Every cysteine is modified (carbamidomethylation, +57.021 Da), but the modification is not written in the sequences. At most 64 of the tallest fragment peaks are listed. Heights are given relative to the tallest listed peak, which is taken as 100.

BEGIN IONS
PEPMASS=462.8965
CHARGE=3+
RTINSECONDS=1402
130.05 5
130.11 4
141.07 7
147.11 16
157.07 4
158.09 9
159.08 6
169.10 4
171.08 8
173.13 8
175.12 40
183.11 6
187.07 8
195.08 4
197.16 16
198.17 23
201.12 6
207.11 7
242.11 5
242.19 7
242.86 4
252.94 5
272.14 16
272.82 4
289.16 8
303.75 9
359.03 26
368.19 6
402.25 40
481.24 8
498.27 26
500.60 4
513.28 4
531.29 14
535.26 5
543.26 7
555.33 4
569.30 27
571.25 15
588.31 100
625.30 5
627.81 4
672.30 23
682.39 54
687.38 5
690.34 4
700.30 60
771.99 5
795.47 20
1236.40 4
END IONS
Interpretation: GGNRGEEVGELNR
Reliability: 0.99
Runners-up: none in contention
PTMs: none | Chemical formula: C54H91N21O22 | Calculated mass: 1385.6648 Da | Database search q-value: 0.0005 | Source protein: 2',3'-cyclic-nucleotide 3'-phosphodiesterase (CNP, A0A5F5PLR4) | Protein positions: 388-400
Fragment assignments: 175.12 -> y1 | 289.16 -> y2 | 402.25 -> y3 | 531.29 -> y4 | 588.31 -> y5 | 687.38 -> y6 | 571.25 -> b6 | 700.30 -> b7 | 158.09 -> y1-NH3 | 272.14 -> y2-NH3 | 513.28 -> y4-H2O | 627.81 -> y11-H2O^2 | 543.26 -> a6 | 672.30 -> a7 | 159.08 -> int GE-CO | 187.07 -> int GE

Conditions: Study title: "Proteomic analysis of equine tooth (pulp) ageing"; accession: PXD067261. Sampled organism(s): Equus caballus. Label-free proteomics of horse cheek tooth dental pulp to characterise protein changes with ageing and dental disease. Teeth came from mature adult, old healthy and diseased (apical infection) horses, with old healthy teeth as age-matched controls for disease. Protein cleavage by trypsin. Acquired on Q Exactive HF.